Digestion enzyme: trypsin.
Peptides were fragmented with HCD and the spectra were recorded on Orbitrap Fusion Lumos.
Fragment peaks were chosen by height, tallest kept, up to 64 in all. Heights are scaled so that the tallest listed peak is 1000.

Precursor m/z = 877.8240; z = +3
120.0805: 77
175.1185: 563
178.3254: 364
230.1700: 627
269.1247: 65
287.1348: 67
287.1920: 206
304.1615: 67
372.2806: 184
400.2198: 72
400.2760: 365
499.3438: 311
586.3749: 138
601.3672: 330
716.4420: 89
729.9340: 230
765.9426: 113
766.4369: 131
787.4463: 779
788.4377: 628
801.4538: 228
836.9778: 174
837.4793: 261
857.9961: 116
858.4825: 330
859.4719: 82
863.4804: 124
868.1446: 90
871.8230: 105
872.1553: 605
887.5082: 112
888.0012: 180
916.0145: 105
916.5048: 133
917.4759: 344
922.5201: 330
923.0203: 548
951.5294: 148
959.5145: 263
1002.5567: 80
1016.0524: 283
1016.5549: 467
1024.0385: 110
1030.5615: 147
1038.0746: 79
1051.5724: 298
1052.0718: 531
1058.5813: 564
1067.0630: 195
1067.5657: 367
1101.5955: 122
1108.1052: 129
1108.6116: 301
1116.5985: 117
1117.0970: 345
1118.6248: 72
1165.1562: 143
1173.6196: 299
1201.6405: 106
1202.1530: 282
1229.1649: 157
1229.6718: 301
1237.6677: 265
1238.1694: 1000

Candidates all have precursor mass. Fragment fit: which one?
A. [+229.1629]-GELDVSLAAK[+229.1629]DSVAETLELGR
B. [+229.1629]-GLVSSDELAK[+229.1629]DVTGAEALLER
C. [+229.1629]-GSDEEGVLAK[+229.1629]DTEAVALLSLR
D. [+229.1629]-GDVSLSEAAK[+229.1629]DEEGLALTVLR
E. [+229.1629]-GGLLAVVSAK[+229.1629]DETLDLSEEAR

It's B: [+229.1629]-GLVSSDELAK[+229.1629]DVTGAEALLER. Per candidate, the matched b and y ions number 5 for A, 30 for B, 4 for C, 9 for D and 3 for E.

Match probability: 0.99
Fragment matches: {"b11²⁺": 787.4463, "b6": 788.4377, "whole tag": 230.1700, "precursor-NH3³⁺": 872.1553, "y10": 1058.5813, "y1": 175.1185, "y15²⁺ iso1": 923.0203, "b17²⁺ iso1": 1052.0718, "b16²⁺ iso1": 1016.5549, "y18²⁺ iso1": 1067.5657, "b2": 400.2760, "b7": 917.4759, "y15²⁺": 922.5201, "y5": 601.3672, "b3": 499.3438, "b20²⁺ iso1": 1229.6718, "b18²⁺ iso1": 1108.6116, "y11": 1173.6196, "b17²⁺": 1051.5724, "b16²⁺": 1016.0524, "y9": 959.5145, "b12²⁺ iso1": 837.4793, "b10²⁺": 729.9340, "y7": 801.4538, "b1": 287.1920, "y18²⁺": 1067.0630, "a2": 372.2806, "b12²⁺": 836.9778, "b20²⁺": 1229.1649, "b15²⁺": 951.5294, "b8": 1030.5615, "b4": 586.3749, "b18²⁺": 1108.1052, "b9": 1101.5955, "y19²⁺": 1116.5985, "y14²⁺": 857.9961, "y12²⁺": 765.9426, "b13²⁺": 887.5082, "b14²⁺": 916.0145, "precursor-H2O³⁺": 871.8230, "y3-NH3": 400.2198, "y2-NH3": 287.1348, "y2": 304.1615}